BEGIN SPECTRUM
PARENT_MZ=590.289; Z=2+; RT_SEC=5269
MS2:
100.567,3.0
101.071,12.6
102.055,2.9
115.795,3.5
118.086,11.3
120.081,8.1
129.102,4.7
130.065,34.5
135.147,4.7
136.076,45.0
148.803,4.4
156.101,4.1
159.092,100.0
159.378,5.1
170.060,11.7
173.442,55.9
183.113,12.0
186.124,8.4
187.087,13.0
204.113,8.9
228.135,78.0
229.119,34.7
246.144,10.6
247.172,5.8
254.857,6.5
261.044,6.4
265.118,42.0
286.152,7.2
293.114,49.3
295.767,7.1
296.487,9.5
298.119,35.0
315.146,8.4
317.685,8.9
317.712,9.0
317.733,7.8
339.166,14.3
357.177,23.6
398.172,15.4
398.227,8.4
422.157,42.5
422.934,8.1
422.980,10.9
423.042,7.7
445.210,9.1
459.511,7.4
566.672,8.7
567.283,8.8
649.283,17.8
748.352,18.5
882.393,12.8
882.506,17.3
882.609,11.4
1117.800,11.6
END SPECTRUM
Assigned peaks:
159.092: imm(W)
228.135: y2-H2O
293.114: b2
136.076: imm(Y)
422.157: b3
265.118: a2
229.119: y2-NH3
357.177: int ELN
748.352: b6
649.283: b5
339.166: int ELN-H2O
101.071: imm(Q)
118.086: y1
246.144: y2
102.055: imm(E)
Proposed peptide: YEELNVWQV (prob. 0.99)
Chemical formula: C55H78N12O17 | Monoisotopic mass: 1178.5608 Da | Share of listed intensity explained: 54% | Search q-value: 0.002 | From protein: DNA replication licensing factor MCM7 (MCM7, P33993) | Species: Homo sapiens | Neutral mass: 1178.563 Da | Order taken from the database: Y1-E2, L4-N5

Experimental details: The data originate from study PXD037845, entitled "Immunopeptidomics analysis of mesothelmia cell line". The sample is from Homo sapiens. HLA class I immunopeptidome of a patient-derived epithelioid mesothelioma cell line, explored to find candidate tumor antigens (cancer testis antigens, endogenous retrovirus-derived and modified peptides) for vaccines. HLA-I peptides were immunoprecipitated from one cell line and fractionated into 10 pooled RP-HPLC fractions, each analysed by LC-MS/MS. No protease was used to prepare these peptides. Instrument used: Orbitrap Fusion.